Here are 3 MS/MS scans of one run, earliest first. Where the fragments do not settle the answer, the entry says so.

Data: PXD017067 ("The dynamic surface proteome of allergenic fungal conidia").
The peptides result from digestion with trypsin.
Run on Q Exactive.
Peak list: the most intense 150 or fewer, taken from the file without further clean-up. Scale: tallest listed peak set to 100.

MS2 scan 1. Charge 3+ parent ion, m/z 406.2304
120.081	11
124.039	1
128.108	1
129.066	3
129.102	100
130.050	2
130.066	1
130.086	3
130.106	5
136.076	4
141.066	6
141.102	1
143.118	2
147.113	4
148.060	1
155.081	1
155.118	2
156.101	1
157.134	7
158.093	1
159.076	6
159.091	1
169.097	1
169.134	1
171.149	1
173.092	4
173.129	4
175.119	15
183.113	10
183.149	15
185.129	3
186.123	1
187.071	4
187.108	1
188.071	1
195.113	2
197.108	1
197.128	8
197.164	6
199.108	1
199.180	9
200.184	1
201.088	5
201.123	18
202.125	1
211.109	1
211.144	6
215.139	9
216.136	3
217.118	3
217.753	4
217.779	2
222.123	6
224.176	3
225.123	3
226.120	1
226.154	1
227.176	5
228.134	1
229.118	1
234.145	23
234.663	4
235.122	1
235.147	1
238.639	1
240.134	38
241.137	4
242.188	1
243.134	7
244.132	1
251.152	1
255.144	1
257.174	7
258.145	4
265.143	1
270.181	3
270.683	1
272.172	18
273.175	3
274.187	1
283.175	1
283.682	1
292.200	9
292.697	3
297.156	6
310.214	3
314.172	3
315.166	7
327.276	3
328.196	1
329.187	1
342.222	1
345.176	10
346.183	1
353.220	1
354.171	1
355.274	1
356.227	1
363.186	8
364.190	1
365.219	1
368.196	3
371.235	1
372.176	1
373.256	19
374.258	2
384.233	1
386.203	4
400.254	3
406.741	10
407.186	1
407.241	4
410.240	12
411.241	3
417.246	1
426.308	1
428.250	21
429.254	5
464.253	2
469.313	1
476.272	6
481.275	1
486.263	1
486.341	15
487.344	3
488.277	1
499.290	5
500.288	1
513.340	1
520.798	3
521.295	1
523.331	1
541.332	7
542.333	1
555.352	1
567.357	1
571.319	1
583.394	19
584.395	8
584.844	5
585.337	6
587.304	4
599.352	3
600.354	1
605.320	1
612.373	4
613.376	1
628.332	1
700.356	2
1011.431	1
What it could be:
- GEKILAELEKS	firm, 98%
Chemical formula: C53H93N13O19
Theoretical neutral mass: 1215.6711 Da
Error: -1.4 ppm
Precursor neutral mass: 1215.669 Da
Ions assigned: 159.08 [a(2)]; 173.09 [y(3)-H2O²⁺]; 187.07 [b(2)]; 216.14 [y(2)-H2O]; 217.12 [y(2)-NH3]; 234.15 [y(2)]; 235.15 [y(2) 13C]; 238.64 [y(4)²⁺]; 297.16 [b(3)-H2O]; 314.17 [internal-LAE]; 315.17 [b(3)]; 345.18 [y(3)-H2O]; 363.19 [y(3)]; 364.19 [y(3) 13C]; 372.18 [internal-ELE]; 400.25 [a(4)]; 410.24 [b(4)-H2O]; 411.24 [b(4)-H2O 13C]; 426.31 [internal-KILA]; 428.25 [b(4)]; 429.25 [b(4) 13C]; 476.27 [y(4)]; 513.34 [a(5)]; 541.33 [b(5)]; 542.33 [b(5) 13C]; 587.30 [y(5)-H2O]; 612.37 [b(6)]; 613.38 [b(6) 13C]

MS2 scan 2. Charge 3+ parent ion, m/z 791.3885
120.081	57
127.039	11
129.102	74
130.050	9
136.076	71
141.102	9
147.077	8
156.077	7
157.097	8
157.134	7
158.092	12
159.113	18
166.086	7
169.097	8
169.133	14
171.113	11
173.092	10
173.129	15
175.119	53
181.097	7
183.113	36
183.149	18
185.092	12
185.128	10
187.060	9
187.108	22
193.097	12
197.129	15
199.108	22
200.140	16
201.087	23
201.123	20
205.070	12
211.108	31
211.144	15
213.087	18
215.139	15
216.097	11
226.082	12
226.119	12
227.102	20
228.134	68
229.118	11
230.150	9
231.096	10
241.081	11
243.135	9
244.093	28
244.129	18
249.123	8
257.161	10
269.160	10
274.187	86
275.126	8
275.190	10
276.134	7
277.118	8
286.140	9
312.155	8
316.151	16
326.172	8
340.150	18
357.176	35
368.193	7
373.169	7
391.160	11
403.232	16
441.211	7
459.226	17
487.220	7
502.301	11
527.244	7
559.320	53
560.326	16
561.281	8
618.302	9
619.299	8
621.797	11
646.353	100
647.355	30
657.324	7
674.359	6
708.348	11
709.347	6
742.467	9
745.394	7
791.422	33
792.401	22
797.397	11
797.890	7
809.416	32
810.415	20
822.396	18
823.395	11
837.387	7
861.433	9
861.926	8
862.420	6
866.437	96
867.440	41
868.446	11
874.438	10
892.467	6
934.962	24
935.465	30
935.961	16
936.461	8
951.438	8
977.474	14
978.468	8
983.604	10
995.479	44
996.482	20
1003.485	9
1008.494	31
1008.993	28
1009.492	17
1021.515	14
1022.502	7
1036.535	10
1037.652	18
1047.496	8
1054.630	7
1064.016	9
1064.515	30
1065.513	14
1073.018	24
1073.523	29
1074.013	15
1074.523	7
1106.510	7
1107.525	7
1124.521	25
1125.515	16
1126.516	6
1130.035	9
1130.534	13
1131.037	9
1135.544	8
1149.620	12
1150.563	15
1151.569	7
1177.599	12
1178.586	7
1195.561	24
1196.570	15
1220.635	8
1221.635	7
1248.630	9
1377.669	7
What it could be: no peptide assigned
Precursor neutral mass: 2371.144 Da

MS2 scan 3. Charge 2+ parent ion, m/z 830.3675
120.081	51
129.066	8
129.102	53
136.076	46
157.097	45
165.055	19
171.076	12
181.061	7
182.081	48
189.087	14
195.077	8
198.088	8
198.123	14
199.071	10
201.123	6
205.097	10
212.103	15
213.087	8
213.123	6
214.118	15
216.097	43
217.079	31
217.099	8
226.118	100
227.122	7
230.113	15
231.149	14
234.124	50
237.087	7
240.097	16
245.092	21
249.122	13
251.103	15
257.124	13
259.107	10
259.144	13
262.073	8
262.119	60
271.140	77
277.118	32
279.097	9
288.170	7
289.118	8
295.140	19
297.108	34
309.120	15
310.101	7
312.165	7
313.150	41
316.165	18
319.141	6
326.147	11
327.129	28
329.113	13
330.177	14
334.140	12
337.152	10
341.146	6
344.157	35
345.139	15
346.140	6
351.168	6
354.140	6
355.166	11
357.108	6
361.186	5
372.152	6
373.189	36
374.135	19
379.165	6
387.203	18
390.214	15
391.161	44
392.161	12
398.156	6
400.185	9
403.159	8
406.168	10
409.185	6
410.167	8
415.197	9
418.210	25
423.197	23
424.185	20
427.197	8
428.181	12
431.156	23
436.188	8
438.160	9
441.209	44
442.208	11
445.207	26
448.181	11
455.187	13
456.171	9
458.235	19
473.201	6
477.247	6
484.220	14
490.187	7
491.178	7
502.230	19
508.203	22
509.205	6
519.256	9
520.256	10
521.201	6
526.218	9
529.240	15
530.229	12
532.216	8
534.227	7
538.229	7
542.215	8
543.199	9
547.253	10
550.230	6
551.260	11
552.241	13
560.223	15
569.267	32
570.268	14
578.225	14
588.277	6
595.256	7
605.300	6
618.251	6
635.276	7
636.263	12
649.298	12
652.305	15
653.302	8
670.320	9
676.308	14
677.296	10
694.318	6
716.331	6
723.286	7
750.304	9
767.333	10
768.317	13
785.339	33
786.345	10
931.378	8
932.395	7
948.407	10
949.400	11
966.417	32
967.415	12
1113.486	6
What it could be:
- GVNFEFPQSQQTDY	good, 95%
Chemical formula: C74H102N18O26
Theoretical neutral mass: 1658.7213 Da
Error: -0.5 ppm
Precursor neutral mass: 1658.720 Da
Ions assigned: 120.08 [Imm-F]; 129.10 [a(2)]; 136.08 [Imm-Y]; 157.10 [b(2)]; 182.08 [y(1)]; 271.14 [b(3)]; 279.10 [y(2)-H2O]; 295.14 [internal-PQS-H2O]; 297.11 [y(2)]; 313.15 [internal-PQS]; 326.15 [internal-QSQ-H2O]; 327.13 [internal-QTD-H2O]; 344.16 [internal-QSQ]; 345.14 [internal-QTD]; 346.14 [internal-QTD 13C]; 361.19 [internal-VNF]; 373.19 [internal-FPQ]; 390.21 [a(4)]; 391.16 [internal-NFE]; 392.16 [internal-NFE 13C]; 398.16 [y(3)]; 418.21 [b(4)]; 424.19 [internal-FEF]; 441.21 [internal-PQSQ]; 442.21 [internal-PQSQ 13C]; 445.21 [internal-SQQT]; 473.20 [internal-QQTD]; 502.23 [internal-EFPQ]; 508.20 [y(4)-H2O]; 509.21 [y(4)-H2O 13C]; 519.26 [a(5)]; 526.22 [y(4)]; 529.24 [b(5)-H2O]; 530.23 [b(5)-NH3]; 538.23 [internal-NFEF]; 547.25 [b(5)]; 569.27 [internal-PQSQQ]; 570.27 [internal-PQSQQ 13C]; 636.26 [y(5)-H2O]; 670.32 [internal-PQSQQT]; 676.31 [b(6)-H2O]; 677.30 [b(6)-NH3]; 694.32 [b(6)]; 948.41 [y(8)-H2O]; 949.40 [y(8)-NH3]; 966.42 [y(8)]; 967.42 [y(8) 13C]; 1113.49 [y(9)]